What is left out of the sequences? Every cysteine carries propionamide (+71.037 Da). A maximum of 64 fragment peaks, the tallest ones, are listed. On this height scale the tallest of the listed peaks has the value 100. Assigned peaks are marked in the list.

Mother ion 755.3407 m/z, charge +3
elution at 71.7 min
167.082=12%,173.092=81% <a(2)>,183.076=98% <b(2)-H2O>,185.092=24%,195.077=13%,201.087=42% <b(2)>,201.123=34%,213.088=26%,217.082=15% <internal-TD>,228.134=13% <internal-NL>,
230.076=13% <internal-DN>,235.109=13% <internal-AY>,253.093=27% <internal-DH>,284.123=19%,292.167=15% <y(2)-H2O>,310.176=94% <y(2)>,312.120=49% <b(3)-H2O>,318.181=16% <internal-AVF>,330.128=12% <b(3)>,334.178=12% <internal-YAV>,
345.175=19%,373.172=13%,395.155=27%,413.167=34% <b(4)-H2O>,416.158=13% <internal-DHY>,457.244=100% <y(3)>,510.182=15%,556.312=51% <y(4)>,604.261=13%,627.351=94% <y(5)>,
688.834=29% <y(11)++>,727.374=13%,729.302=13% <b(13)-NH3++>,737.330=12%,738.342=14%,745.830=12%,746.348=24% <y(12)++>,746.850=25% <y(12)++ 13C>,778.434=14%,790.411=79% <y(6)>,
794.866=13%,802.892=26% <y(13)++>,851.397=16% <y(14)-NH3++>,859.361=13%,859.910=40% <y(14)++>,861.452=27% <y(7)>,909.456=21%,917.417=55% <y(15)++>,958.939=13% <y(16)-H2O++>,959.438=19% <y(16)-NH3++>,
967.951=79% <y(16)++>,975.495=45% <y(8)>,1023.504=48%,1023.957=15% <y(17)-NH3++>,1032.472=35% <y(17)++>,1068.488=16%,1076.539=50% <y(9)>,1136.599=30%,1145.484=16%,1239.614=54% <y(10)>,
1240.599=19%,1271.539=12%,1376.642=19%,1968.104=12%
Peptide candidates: {"EAETDNLDHYTNAYAVFYK": "very strong, 99%"}
Elemental formula: C102H142N24O35 | Mass error: -2.9 ppm | Intensity explained: 74% | Backbone bonds with an ion: 16 of 18 | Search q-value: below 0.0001 | Protein match: Glycine N-acyltransferase-like protein (GLYATL3, E1BI09) | Location: 62-80 | Neutral mass: 2263.000 Da | Order not fixed by the main ion series: E1-A2, Y18-K19

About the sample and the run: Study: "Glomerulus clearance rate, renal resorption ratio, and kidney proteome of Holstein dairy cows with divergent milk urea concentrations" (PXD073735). Origin (species): Bos taurus. Sample conditions: strain: German Holstein; material: kidney cortex and medulla; medium: total mixed ration, 15% crude protein. The digest was prepared with trypsin. Instrument used: Q Exactive HF.